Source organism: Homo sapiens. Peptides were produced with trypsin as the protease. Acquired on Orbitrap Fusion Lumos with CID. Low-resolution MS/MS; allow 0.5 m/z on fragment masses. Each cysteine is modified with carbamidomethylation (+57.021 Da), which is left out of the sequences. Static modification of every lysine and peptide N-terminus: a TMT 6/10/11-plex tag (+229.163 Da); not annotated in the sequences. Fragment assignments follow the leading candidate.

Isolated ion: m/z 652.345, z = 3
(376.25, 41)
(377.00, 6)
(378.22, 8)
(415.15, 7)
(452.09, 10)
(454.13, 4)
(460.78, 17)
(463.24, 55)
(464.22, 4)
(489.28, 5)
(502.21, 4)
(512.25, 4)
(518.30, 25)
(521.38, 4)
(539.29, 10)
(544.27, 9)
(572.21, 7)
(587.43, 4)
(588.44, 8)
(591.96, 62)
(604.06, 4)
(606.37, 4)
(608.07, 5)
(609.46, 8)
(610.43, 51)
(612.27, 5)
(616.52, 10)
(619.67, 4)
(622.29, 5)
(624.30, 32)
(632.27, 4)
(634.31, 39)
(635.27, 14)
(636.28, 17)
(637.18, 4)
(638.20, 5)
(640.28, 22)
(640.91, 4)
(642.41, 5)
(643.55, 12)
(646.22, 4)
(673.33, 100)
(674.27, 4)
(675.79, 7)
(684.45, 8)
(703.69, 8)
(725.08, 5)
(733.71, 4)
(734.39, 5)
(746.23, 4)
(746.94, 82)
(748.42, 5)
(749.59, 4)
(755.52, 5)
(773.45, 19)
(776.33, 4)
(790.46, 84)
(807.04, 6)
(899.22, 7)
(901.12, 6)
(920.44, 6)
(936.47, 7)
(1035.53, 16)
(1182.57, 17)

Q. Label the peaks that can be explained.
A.
376.25: y1
463.24: y2
610.43: y3
773.45: y4
920.44: y5
460.78: y5^2
734.39: b4
936.47: b6
1035.53: b7
518.30: b7^2
1182.57: b8
591.96: b8^2
673.33: b9^2
746.94: b10^2
790.46: b11^2
755.52: y4-H2O

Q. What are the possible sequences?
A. DFELSDVFYFSK (confidence 99%)

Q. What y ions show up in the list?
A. y1, y2, y3, y4 and y5.

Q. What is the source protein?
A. Glycerol-3-phosphate acyltransferase 3 (GPAT3, Q53EU6), residues 90 to 101.